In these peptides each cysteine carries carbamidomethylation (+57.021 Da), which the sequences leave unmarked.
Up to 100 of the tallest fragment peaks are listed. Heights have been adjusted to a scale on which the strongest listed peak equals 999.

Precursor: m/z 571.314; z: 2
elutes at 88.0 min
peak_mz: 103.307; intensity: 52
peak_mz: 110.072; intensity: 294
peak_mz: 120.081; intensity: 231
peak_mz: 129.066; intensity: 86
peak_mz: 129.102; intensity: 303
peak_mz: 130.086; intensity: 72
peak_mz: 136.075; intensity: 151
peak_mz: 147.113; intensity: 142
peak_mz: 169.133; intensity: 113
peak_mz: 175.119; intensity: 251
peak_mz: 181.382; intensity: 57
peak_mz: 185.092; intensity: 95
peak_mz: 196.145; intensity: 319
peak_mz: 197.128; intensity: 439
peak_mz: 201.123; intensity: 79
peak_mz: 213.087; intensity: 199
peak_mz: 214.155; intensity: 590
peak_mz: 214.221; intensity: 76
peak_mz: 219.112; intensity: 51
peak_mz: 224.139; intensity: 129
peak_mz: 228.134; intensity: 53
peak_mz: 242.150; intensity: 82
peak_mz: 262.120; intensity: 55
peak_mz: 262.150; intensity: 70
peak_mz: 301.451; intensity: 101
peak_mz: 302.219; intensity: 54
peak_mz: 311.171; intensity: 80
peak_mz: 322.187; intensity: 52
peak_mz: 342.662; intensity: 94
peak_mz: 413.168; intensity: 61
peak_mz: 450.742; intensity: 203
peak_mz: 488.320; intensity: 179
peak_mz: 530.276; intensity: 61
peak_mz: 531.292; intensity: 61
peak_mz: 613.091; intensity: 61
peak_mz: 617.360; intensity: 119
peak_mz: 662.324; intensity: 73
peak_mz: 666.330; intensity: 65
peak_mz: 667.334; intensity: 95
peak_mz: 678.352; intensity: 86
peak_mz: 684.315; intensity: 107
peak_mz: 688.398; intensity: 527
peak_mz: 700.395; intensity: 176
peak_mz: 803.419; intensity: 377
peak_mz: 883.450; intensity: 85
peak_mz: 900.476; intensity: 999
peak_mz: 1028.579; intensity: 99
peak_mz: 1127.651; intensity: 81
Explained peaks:
175.119 → y1+ +R
262.150 → y2+ +S
488.320 → y4+ +LL
617.360 → y5+ +E
688.398 → y6+ +A
803.419 → y7+ +D
900.476 → y8+ +P
450.742 → y8++
242.150 → b2+ +QL
883.450 → y8-NH3+
224.139 → b2-H2O+
214.155 → a2+
185.092 → int PD-CO
201.123 → int LS
213.087 → int PD
413.168 → int PDAE
Possible sequences:
1) QLPDAELLSR, probability 0.99
Modifications: none
Monoisotopic mass: 1140.6139 Da
Intensity explained: 51%
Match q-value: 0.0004
Residues the ladder does not order: Q1-L2

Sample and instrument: Sample organism: Sus scrofa domesticus. Proteolysis was carried out with trypsin. Fragment spectra were generated by HCD and measured on Q Exactive HF.